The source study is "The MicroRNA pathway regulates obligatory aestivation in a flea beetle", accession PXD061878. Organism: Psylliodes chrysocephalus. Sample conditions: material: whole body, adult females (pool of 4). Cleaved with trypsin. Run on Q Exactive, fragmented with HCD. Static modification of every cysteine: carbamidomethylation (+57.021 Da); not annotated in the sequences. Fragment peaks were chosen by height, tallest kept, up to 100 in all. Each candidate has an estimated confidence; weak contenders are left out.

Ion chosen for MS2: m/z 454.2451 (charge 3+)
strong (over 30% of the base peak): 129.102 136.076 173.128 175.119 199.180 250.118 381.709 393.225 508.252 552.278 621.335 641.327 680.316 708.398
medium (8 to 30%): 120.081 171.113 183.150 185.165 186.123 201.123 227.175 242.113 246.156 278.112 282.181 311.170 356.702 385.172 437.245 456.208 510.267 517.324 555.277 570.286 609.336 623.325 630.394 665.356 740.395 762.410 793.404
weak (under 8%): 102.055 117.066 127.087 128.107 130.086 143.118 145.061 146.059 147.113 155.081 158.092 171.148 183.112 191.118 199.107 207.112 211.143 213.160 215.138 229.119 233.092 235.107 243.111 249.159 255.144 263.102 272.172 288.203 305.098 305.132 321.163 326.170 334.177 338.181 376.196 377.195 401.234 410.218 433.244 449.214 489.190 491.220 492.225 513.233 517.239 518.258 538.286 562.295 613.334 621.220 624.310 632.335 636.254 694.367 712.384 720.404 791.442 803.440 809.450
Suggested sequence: GKPTGEAVIDFAR
Confidence: high, 99%
Modified residues: none; Formula: C60H97N17O19; Bonds covered: 8 of 12; Protein's organism: Psylliodes chrysocephalus; Stretches of unproven order: G1-K2, P3-E6
Interpreted peaks:
- y4, 508.252
- y5, 621.335
- y3, 393.225
- b7, 641.327
- b6-18, 552.278
- y1, 175.119
- imm. F, 120.081
- b8, 740.395
- int(PTGE), 385.172
- int(PTGEA), 456.208
- b2, 186.123
- b6, 570.286
- int(PTGEAV), 555.277
- y5^2, 311.170
- y2, 246.156
- y6, 720.404
- y1-17, 158.092
- y4-17, 491.220
- y7, 791.442
- y3-17, 376.196
- b7^2, 321.163
- imm. E, 102.055
- a7, 613.334